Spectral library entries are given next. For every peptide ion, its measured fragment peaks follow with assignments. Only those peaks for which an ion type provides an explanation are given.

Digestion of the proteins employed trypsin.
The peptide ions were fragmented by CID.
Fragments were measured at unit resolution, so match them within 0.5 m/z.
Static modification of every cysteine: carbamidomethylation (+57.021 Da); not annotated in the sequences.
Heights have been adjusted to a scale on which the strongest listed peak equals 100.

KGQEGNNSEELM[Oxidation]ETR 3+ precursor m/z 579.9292
```text
333.10/26 <y5 2+>
397.64/20 <y6 2+>
405.08/51 <y3>
408.10/49 <b8 2+>
472.69/53 <b9 2+>
505.56/18 <y8 2+>
537.21/78 <b10 2+>
552.03/100 <y4>
553.04/44 <y4 M+1>
562.86/55 <y9 2+>
573.94/30 <prec-H2O 3+>
593.74/35 <b11 2+>
658.59/16 <b12-NH3 2+ or b12-H2O 2+>
665.11/46 <y5>
666.01/22 <y5 M+1>
667.24/68 <b12 2+>
728.11/17 <b7>
731.76/43 <b13 2+>
782.32/56 <b14 2+>
794.12/67 <y6>
795.10/30 <y6 M+1>
```
Confidence: 99%